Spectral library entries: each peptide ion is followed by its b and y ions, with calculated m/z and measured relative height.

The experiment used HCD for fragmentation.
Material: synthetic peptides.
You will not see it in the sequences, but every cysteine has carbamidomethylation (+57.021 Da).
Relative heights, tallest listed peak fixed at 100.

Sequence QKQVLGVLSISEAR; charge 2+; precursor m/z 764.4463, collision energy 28
931.521 [100] y9
1044.605 [66] y10
1271.732 [48] y12
775.431 [41] y7
1143.673 [36] y11
385.219 [19] b3
662.347 [18] y6
874.499 [14] y8
462.231 [10] y4
257.161 [8] b2
175.119 [8] y1
484.288 [7] b4
246.156 [5] y2
597.372 [4] b5

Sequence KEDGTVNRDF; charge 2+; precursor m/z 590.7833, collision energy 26
923.422 [100] y8
808.395 [93] y7
1052.464 [73] y9
373.172 [63] b3
508.244 [29] b9^2+
258.145 [12] b2
551.257 [8] y4
650.326 [8] y5
751.373 [6] y6
526.736 [6] y9^2+
166.086 [5] y1
450.730 [4] b8^2+
630.309 [3] b6
437.214 [2] y3
531.241 [2] b5

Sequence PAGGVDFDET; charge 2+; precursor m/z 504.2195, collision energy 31
120.066 [100] y1
497.235 [95] b6
759.331 [57] b8
382.208 [50] b5
283.140 [38] b4
169.097 [29] b2
644.304 [18] b7
226.119 [17] b3
249.108 [8] y2
888.373 [6] b9

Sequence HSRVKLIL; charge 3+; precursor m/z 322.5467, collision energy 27
361.227 [100] b6^2+
417.769 [84] b7^2+
132.102 [80] y1
304.685 [36] b5^2+
721.447 [27] b6
608.363 [23] b5
414.787 [6] y7^2+
245.186 [5] y2
191.103 [3] b3^2+
381.199 [3] b3
225.098 [3] b2
480.268 [3] b4
240.638 [1] b4^2+

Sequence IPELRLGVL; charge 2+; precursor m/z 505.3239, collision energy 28
448.782 [100] y8^2+
896.556 [23] y8
799.504 [16] y7
670.461 [8] y6
439.777 [3] b8^2+
132.102 [3] y1
211.144 [3] b2
878.546 [2] b8
557.377 [2] y5
340.187 [1] b3
609.372 [1] b5
779.477 [1] b7
390.242 [1] b7^2+
231.170 [1] y2
401.276 [1] y4

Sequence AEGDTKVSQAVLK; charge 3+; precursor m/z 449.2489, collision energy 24
573.330 [100] y11^2+
201.087 [25] b2
637.851 [23] y12^2+
487.306 [23] y9^2+
645.393 [11] y6
744.461 [10] y7
260.197 [6] y2
147.113 [5] y1
544.819 [3] y10^2+
436.782 [3] y8^2+
430.302 [3] y4
872.556 [2] y8
373.135 [2] b4
558.361 [1] y5
258.108 [1] b3
359.265 [1] y3
602.278 [1] b6
323.200 [1] y6^2+
494.241 [1] b10^2+
1086.543 [1] b11

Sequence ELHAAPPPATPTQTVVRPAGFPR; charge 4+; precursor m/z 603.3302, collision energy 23
713.402 [100] y13^2+
475.937 [55] y13^3+
476.262 [36] y4
358.690 [27] b7^2+
847.970 [24] y16^2+
493.259 [20] b10^2+
763.926 [17] y14^2+
310.164 [17] b6^2+
799.444 [16] y15^2+
442.735 [15] b9^2+
509.619 [14] y14^3+
407.216 [14] b8^2+
985.510 [13] b10
619.320 [12] b6
884.462 [11] b9
522.267 [9] b5
664.875 [5] y12^2+
614.352 [4] y11^2+
550.322 [3] y10^2+
630.351 [3] y18^3+
716.373 [3] b7
598.000 [2] y17^3+
565.649 [2] y16^3+

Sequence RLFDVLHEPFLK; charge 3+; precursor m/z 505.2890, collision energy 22
505.775 [100] b8^2+
491.790 [89] y8^2+
532.288 [71] b4
684.377 [69] b11^2+
385.713 [65] y6^2+
744.440 [50] b6
770.420 [50] y6
631.356 [49] b5
627.835 [48] b10^2+
441.253 [44] b7^2+
633.361 [39] y5
504.318 [36] y4
147.113 [30] y1
442.255 [15] y7^2+
554.301 [7] b9^2+
1010.542 [7] b8
260.197 [6] y2
407.265 [4] y3

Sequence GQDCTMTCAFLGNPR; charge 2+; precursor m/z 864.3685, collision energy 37
1035.504 [100] y9
934.456 [79] y8
272.172 [76] y2
443.236 [64] y4
1166.545 [56] y10
774.426 [50] y7
556.320 [42] y5
703.389 [39] y6
1267.592 [38] y11
301.114 [35] b3
186.087 [34] b2
175.119 [30] y1
1427.623 [14] y12
1542.650 [14] y13
386.215 [11] y3

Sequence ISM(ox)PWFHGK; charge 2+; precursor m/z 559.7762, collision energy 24
771.394 [100] y6
459.718 [43] y7^2+
503.234 [42] y8^2+
1005.461 [13] y8
201.123 [12] b2
918.429 [10] y7
348.159 [10] b3
147.113 [9] y1
204.134 [8] y2
488.262 [8] y4
341.193 [7] y3
674.341 [4] y5
915.418 [4] b7
386.200 [4] y6^2+
778.359 [1] b6
631.291 [1] b5

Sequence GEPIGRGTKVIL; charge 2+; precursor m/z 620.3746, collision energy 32
498.285 [100] b10^2+
527.343 [93] y10^2+
995.563 [50] b10
554.827 [46] b11^2+
896.495 [46] b9
1053.678 [43] y10
245.186 [39] y2
187.071 [33] b2
843.541 [18] y8
284.124 [10] b3
768.400 [8] b8
956.625 [8] y9
132.102 [5] y1
448.751 [5] b9^2+
610.331 [3] b6
472.349 [2] y4
1108.647 [2] b11
397.208 [2] b4

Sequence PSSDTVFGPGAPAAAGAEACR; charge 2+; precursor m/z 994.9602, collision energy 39
973.452 [100] y10
1255.585 [84] y14
1255.595 [84] b14
1198.563 [74] y13
387.151 [70] b4
1402.653 [68] y15
175.119 [42] y1
406.187 [36] y3
185.092 [27] b2
663.288 [25] y6
488.199 [23] b5
1101.511 [21] y12
805.362 [12] y8
859.402 [12] y18^2+
1044.489 [11] y11
272.124 [11] b3

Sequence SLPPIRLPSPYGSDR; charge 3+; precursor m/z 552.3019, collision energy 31
679.365 [100] y12^2+
727.891 [70] y13^2+
991.484 [18] y9
175.119 [12] y1
201.123 [10] b2
347.661 [9] y6^2+
630.838 [7] y11^2+
694.315 [6] y6
434.199 [6] y4
597.263 [5] y5
664.414 [3] b6
878.400 [2] y8
332.711 [2] b6^2+
574.296 [2] y10^2+
496.246 [2] y9^2+
481.295 [1] b9^2+
298.176 [1] b3
377.178 [1] y3
290.146 [1] y2
961.583 [1] b9